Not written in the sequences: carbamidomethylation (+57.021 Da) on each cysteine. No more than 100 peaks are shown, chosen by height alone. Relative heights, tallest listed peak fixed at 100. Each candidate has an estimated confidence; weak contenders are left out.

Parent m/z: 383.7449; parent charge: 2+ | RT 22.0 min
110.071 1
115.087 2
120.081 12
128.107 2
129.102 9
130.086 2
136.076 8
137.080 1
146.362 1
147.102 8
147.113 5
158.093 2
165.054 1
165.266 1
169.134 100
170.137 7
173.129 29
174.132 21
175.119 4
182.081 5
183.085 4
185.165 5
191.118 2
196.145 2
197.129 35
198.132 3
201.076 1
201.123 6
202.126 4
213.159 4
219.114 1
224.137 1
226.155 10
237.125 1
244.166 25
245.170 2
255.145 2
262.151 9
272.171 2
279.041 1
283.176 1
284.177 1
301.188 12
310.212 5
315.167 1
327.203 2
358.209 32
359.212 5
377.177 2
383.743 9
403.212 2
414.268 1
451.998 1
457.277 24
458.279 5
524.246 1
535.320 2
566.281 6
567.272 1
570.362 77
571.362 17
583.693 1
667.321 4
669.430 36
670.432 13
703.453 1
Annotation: 147.113 is y(1) +K, 244.166 is y(2) +P, 301.188 is y(3) +G, 358.209 is y(4) +G, 457.277 is y(5) +V, 570.362 is y(6) +L, 669.430 is y(7) +V, 197.129 is b(2) +PV, 310.212 is b(3) +L, 129.102 is y(1)-H2O, 130.086 is y(1)-NH3, 226.155 is y(2)-H2O, 283.176 is y(3)-H2O, 169.134 is a(2), 383.743 is parent 2+, 185.165 is internal-VL-CO, 213.159 is internal-VL, 327.203 is internal-LVGG, 170.137 is a(2) isotope, 198.132 is b(2) isotope, 245.170 is y(2) isotope, 359.212 is y(4) isotope, 458.279 is y(5) isotope, 571.362 is y(6) isotope, 670.432 is y(7) isotope
Putative IDs:
1. PVLVGGPK, very strong, 99%
Chemical formula: C36H63N9O9
Calculated monoisotopic mass: 765.4749 Da
Explained intensity: 74%
Cleavages seen: 7 of 7
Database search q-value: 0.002
Observed mass: 765.475 Da
Residues whose order the peaks leave open: none

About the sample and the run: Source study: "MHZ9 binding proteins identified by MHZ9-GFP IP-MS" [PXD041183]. The sample derives from Oryza sativa. Sample conditions: material: etiolated seedlings; treatment: ethylene; dose: 10 μL/L; time: 8 h ethylene, 2-day-old seedlings; extract: GFP-Trap immunoprecipitation. Digest: trypsin. The mass spectrometer was Q Exactive.